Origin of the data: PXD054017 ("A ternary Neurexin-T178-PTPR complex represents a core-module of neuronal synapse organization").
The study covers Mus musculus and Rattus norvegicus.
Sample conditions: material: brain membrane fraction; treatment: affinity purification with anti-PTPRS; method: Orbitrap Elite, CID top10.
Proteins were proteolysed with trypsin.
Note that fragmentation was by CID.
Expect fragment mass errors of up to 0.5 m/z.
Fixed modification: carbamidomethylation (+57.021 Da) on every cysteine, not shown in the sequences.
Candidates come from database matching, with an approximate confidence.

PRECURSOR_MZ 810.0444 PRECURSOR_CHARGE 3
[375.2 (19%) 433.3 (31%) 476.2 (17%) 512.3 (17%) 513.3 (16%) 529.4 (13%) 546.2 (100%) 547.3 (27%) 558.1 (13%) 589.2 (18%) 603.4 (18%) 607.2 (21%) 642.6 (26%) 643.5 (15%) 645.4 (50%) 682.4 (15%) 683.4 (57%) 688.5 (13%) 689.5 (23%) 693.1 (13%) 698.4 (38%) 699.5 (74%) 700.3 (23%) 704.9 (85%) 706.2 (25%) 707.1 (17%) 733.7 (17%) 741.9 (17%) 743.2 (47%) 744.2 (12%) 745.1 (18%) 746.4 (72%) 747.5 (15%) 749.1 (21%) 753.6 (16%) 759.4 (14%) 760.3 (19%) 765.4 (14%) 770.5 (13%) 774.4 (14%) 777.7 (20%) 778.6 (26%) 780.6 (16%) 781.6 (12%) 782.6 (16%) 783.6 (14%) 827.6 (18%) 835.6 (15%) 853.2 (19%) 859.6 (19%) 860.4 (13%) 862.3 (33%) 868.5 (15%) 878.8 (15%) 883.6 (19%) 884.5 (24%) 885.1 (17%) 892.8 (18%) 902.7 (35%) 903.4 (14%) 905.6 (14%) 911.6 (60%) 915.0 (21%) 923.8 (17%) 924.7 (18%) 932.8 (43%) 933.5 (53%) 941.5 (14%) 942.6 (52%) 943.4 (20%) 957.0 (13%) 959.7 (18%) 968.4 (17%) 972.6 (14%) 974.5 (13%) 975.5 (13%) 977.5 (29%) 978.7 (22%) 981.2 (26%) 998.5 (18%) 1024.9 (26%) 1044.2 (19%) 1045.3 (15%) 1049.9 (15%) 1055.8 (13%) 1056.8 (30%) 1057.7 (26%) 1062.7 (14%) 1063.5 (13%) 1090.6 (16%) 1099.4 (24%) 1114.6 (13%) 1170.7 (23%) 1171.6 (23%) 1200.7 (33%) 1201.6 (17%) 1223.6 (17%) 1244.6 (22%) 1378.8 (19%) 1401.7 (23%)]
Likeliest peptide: ENSYIVEDICSGSDLTVINSGR
Posterior probability: 99%
Other possibilities: none
Chemical formula: C100H162N28O40S
Theoretical neutral mass: 2427.1224 Da
Backbone bonds with an ion: 10 of 21
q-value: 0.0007
Residues the ladder does not order: E1-I5, E7-I9, S11-S13, N19-R22
Peaks accounted for: 546.2 y5; 746.4 y7; 911.6 y17++; 683.4 y13++; 645.4 y6; 862.3 y16++; 433.3 y4; 547.3 y5 isotope; 607.2 b5; 859.6 y8; 589.2 b5-H2O; 998.5 b18++; 603.4 y12++; 476.2 b4-H2O; 1223.6 b10; 747.5 y7 isotope; 974.5 y9